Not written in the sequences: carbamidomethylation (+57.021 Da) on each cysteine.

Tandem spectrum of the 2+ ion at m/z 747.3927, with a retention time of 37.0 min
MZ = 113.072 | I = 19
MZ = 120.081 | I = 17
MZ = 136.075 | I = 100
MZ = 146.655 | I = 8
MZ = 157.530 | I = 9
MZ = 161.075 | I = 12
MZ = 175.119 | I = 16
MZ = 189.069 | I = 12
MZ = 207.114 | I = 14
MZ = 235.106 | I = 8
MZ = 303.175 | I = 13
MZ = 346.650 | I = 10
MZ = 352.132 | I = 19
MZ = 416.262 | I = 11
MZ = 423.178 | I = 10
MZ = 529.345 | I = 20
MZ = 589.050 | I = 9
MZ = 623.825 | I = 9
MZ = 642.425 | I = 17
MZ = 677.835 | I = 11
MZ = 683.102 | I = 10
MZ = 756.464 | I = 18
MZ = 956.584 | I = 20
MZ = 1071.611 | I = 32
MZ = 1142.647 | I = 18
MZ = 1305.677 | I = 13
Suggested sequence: GMYADSLNLLLQR (prob. 99%)
Modified residues: none; Intensity explained: 72%; Backbone bonds with an ion: 10 of 12; Protein: V-SNARE coiled-coil homology domain-containing protein (H312_01569, A0A059F1P8); Residues the ladder does not order: G1-M2, S6-L7
Assignments:
- 136.08: imm(Y)
- 161.08: a2
- 175.12: y1
- 189.07: b2
- 207.11: internal YA-CO
- 235.11: internal YA
- 303.18: y2
- 352.13: b3
- 416.26: y3
- 529.35: y4
- 642.43: y5
- 756.46: y6
- 956.58: y8
- 1071.61: y9
- 1142.65: y10

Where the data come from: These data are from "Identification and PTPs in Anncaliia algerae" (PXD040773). The material is from Anncaliia algerae. The sample: material: purified polar tubes from germinated spores; extract: sequential extract: 2.5% SDS, then 2.5% SDS with 100 mM DTT. Protein cleavage by trypsin. The peptide ions were fragmented by HCD; the mass spectrometer was Q Exactive HF.